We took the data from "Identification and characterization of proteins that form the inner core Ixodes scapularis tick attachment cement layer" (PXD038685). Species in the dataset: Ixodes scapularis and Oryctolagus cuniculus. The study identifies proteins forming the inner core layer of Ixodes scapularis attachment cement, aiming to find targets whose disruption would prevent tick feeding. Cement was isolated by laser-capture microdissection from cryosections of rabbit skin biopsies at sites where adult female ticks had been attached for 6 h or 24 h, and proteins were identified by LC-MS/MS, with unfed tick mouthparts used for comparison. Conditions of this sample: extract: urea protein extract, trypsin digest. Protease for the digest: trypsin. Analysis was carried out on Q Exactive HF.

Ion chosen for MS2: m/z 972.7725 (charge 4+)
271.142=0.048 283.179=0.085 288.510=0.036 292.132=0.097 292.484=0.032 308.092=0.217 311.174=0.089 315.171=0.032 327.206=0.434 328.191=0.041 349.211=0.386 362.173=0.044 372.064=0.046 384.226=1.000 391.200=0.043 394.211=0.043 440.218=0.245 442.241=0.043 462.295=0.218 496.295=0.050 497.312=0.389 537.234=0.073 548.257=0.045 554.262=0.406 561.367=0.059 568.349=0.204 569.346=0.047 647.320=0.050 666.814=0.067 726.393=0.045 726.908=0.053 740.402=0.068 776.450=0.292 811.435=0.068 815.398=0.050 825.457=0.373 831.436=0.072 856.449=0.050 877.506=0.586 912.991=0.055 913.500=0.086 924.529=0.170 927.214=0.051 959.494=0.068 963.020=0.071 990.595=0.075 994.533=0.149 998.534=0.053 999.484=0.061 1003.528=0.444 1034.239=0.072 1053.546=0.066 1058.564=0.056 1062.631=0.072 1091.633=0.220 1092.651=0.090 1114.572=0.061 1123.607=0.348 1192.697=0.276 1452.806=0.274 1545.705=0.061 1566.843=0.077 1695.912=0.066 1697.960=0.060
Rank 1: (+43.01)-AIVGLAQEVQAIAGQYQVPGGVENPYTTLTSQVITTK
Probability correct: 90%
Modified residues: carbamylation on the N-terminus
Formula: C172H279N45O57
Cleavages seen: 19 of 36
Order not fixed by the main ion series: A1-V3, Q7-E8, Q10-A11, I12-V18, P19-V22, P25-Y26, S31-Q32, T35-K37
Identified fragments:
349.211  y3 +TTK
462.295  y4 +I
561.367  y5 +V
776.450  y7 +SQ
877.506  y8 +T
990.595  y9 +L
1091.633  y10 +T
1192.697  y11 +T
1452.806  y13 +PY
726.908  y13++
1566.843  y14 +N
1695.912  y15 +E
1003.528  y19++
327.206  b3 +(+43.01)-AIV
384.226  b4 +G
497.312  b5 +L
568.349  b6 +A
825.457  b8 +QE
924.529  b9 +V
1123.607  b11 +QA
994.533  y19-H2O++
292.132  int QY
311.174  int VPGG
315.171  int SQV
362.173  int PYT
391.200  int YQV
440.218  int VENP
554.262  int PGGVEN